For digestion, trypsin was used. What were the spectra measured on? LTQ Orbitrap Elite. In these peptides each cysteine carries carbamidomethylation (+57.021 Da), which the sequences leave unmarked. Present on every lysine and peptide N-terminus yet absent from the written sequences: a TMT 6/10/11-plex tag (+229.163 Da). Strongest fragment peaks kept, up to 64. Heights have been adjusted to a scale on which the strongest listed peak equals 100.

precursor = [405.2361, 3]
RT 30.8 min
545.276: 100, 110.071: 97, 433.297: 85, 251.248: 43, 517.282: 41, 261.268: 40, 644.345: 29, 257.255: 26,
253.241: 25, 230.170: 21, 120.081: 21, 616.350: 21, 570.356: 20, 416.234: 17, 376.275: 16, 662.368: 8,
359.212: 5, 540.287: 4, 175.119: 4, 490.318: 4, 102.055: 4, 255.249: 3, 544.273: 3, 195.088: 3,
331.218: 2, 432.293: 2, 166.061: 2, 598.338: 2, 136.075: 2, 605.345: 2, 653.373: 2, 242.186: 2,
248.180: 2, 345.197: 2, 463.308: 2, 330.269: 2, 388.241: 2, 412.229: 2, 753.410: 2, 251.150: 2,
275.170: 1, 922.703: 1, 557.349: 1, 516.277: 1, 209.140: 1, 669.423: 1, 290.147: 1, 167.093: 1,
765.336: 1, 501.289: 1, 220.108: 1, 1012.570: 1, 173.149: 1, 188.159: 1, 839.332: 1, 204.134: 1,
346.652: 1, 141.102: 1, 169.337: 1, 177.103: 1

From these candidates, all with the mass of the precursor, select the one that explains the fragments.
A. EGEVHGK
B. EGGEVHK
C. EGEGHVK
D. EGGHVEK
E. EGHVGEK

A - EGEVHGK. Matched ions (b and y): 8 for A, 3 for B, 5 for C, 3 for D and 3 for E.

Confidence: 99%
Identified fragments: immonium E = 102.06, immonium H = 110.07, int. HG-CO = 167.09, int. HG = 195.09, tag ion = 230.17, a(1)+ = 331.22, b(1)+ = 359.21, y(1)+ = 376.28, a(2)+ = 388.24, b(2)+ = 416.23, y(2)+ = 433.30, a(3)+ = 517.28, b(3)+ = 545.28, y(3)+ = 570.36, a(4)+ = 616.35, b(4)+ = 644.35, y(4)+ = 669.42